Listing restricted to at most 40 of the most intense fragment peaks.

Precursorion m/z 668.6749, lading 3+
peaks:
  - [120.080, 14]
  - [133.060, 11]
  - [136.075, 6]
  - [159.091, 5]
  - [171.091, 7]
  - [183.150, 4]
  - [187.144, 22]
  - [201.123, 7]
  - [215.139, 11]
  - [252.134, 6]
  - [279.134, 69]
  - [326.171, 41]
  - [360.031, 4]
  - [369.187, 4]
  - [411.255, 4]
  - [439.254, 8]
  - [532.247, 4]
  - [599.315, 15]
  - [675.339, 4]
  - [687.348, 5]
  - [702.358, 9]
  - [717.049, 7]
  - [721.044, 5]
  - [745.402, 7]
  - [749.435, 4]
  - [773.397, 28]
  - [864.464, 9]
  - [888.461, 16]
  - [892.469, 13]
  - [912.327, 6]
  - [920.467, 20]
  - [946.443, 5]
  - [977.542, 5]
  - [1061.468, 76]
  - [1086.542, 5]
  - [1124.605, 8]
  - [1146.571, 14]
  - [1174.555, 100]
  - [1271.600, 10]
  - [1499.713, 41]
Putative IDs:
#1 LSNEHDHLDIPIDLLPY [probable, 90%]
Formula: C91H138N22O29; Calculated monoisotopic mass: 2003.0000 Da; Precursor mass error: +1.4 ppm; Share of listed intensity explained: 57%; Bonds covered: 7 of 16; Measured neutral mass: 2003.003 Da; Cleavage: one end was not made by the enzyme; Residues the ladder does not order: L1-S2, N3-L8, I12-D13, P16-Y17
Assigned peaks: 279.134 -> y2, 201.123 -> b2, 946.443 -> b8, 1061.468 -> b9, 1174.555 -> b10, 1271.600 -> b11, 1499.713 -> b13, 326.171 -> internal DIP, 439.254 -> internal LDIP, 136.075 -> Imm-Y

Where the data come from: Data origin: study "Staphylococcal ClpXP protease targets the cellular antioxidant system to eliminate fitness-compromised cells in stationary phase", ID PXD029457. Sample organism: Staphylococcus aureus. The study asks how Staphylococcus aureus maintains population fitness in stationary phase after growth with excess glucose, proposing that acetate-induced protein damage triggers ClpXP-dependent cell death by degrading antioxidant capacity. Proteomes of a clpP mutant and wild type were compared in stationary phase, with three biological replicates per group. enzyme=trypsin. Instrument | Orbitrap Fusion Lumos.